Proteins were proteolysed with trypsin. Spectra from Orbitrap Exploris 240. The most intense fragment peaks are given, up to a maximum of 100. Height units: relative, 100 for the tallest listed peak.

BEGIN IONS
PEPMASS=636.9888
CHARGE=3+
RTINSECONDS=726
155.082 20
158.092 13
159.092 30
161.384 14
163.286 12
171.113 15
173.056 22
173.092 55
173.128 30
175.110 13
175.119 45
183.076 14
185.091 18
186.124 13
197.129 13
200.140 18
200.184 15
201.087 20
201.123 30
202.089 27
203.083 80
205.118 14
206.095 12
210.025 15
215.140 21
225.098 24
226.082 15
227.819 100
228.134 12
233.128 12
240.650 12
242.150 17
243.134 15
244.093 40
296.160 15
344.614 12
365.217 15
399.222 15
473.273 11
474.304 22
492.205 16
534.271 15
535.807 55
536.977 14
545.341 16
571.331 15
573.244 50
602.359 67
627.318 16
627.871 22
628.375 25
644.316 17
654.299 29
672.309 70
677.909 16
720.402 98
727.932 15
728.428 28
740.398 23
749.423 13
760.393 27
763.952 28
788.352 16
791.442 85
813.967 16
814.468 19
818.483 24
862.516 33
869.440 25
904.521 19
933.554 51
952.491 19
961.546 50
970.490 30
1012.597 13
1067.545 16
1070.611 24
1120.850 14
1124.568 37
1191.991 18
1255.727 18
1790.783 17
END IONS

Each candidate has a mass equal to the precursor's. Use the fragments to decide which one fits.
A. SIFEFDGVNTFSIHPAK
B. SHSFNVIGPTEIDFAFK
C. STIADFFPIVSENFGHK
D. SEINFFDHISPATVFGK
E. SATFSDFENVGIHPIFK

The answer is B, SHSFNVIGPTEIDFAFK.

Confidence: very strong, 99%
Annotation: y3 365.217 | y5 627.318 | y6 740.398 | y7 869.440 | y8 970.490 | y9 1067.545 | y9(2+) 534.271 | y10 1124.568 | b2 225.098 | b5 573.244 | b6 672.309 | y8-H2O 952.491 | b6-H2O 654.299 | a6 644.316
Further peaks fit a co-eluting peptide: TADQAGDGTTTATVLAHAIFKEGLR, 4+, precursor 636.83. Ions: b2 173.092 | y1 175.119 | y5 602.359 | y7 862.516 | y8 933.554 | y9 1070.611